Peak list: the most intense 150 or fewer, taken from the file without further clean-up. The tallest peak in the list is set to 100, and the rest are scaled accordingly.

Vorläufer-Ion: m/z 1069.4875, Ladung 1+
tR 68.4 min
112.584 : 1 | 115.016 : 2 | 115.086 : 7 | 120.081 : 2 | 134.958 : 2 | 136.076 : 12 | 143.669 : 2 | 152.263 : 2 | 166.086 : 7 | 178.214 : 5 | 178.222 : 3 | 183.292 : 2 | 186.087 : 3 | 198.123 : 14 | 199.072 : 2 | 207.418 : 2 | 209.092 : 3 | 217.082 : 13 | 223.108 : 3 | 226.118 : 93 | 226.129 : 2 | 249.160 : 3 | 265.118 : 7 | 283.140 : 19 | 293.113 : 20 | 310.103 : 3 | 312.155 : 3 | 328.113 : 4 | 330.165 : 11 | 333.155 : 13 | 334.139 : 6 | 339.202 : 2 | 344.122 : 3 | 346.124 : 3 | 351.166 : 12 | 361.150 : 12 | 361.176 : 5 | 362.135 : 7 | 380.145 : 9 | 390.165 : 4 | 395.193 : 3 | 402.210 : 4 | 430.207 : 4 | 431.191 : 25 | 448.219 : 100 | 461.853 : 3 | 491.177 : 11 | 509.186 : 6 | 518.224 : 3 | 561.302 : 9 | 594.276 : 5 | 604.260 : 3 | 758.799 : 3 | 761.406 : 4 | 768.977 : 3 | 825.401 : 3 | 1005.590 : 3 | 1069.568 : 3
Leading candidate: YESELPQGF - 99%
Modifications: none | Molecular formula: C49H68N10O17 | Precursor error: +3.6 ppm | Matched intensity: 78% | From protein: C3a anaphylatoxin chemotactic receptor (C3AR1, Q16581) | Observed mass: 1068.480 Da
Peak assignments: 166.086 -> y1, 223.108 -> y2, 351.166 -> y3, 448.219 -> y4, 561.302 -> y5, 293.113 -> b2, 380.145 -> b3, 509.186 -> b4, 333.155 -> y3-H2O, 430.207 -> y4-H2O, 431.191 -> y4-NH3, 491.177 -> b4-H2O, 604.260 -> b5-H2O, 265.118 -> a2, 186.087 -> QG internal, 198.123 -> PQ-CO internal, 199.072 -> ES-H2O internal, 217.082 -> ES internal, 226.118 -> PQ internal, 283.140 -> PQG internal, 312.155 -> SEL-H2O internal, 328.113 -> ESE-H2O internal, 330.165 -> SEL internal, 339.202 -> LPQ internal, 346.124 -> ESE internal, 120.081 -> immonium F, 136.076 -> immonium Y

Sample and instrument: The sample was obtained from Homo sapiens. Data were acquired on peptides that had not been treated with a protease. Tandem mass spectra were obtained on Orbitrap Fusion Lumos by means of HCD fragmentation.